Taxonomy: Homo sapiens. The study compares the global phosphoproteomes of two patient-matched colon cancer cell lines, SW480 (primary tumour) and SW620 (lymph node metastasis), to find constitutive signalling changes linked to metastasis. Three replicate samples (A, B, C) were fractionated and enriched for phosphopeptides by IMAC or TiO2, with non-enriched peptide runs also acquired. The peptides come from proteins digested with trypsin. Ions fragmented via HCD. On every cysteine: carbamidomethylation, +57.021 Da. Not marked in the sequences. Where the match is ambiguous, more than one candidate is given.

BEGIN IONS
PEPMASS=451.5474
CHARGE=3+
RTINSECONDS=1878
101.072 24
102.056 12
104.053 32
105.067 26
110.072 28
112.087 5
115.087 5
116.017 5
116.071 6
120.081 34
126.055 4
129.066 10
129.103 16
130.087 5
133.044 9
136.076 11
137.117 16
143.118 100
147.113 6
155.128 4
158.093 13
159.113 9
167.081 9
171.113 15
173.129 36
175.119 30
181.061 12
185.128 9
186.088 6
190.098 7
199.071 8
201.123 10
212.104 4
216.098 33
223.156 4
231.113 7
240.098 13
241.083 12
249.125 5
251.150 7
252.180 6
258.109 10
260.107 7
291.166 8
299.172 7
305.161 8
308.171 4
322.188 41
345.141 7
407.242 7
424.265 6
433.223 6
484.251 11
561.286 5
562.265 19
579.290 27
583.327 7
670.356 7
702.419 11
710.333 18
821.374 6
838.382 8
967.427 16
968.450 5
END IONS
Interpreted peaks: 101.072 -> imm. Q, 102.056 -> imm. E, 104.053 -> imm. M, 112.087 -> imm. R-NH3, 120.081 -> imm. F, 143.118 -> a2, 158.093 -> y1-NH3, 171.113 -> b2, 173.129 -> internal-IS-CO, 175.119 -> y1, 201.123 -> internal-IS, 216.098 -> internal-SQ, 240.098 -> internal-QE-H2O, 258.109 -> internal-QE, 260.107 -> internal-QM, 305.161 -> y2-NH3, 322.188 -> y2, 345.141 -> internal-SQE, 433.223 -> y3-H2O, 562.265 -> y4-NH3, 579.290 -> y4, 710.333 -> y5, 838.382 -> y6, 967.427 -> y7
Candidates, best first:
  GISQEQMQEFR 99%
Modified residues: none | Calculated mass: 1351.6190 Da | Error: +1.0 ppm | Explained intensity: 61% | Organism: Homo sapiens | Residues the ladder does not order: G1-I2, S3-Q4, Q8-E9